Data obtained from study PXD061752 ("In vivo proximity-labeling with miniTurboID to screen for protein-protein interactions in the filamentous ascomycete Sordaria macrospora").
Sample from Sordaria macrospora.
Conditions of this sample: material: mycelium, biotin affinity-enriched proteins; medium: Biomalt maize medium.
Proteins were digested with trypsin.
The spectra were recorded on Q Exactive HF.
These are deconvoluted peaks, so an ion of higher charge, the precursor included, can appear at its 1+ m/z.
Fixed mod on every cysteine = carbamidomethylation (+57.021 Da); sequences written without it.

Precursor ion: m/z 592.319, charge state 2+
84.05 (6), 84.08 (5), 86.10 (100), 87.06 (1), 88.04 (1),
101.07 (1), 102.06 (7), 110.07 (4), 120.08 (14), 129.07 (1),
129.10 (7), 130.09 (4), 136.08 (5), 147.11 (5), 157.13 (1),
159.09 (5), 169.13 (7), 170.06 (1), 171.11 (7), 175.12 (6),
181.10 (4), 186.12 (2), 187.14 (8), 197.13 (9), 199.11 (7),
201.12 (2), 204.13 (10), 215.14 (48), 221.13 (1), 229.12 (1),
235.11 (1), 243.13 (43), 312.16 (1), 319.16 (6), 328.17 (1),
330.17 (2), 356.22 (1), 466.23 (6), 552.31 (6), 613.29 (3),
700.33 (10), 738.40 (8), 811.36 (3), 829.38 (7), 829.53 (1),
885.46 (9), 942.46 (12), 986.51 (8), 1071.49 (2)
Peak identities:
84.05 immonium E-18
84.08 immonium K-17
86.10 immonium L/I
88.04 immonium D
102.06 immonium E
120.08 immonium F
129.10 y1-18
130.09 y1-17
147.11 y1
186.12 y2-18
201.12 int(LS)
204.13 y2
312.16 int(LSE-18)
319.16 y3
330.17 int(LSE)
466.23 y4
613.29 y5
811.36 y7-18
829.38 y7
942.46 y8
Proposed sequence: KLLSEFFDGK
Certainty: 0.98
Mods: none
Molecular formula: C56H86N12O16
Monoisotopic mass: 1182.6285 Da
Bonds covered: 7 of 9
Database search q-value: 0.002
Measured neutral mass: 1182.623 Da
Cleavage: one end was not made by the enzyme
Order not shown by the fragments: K1-L2, S4-E5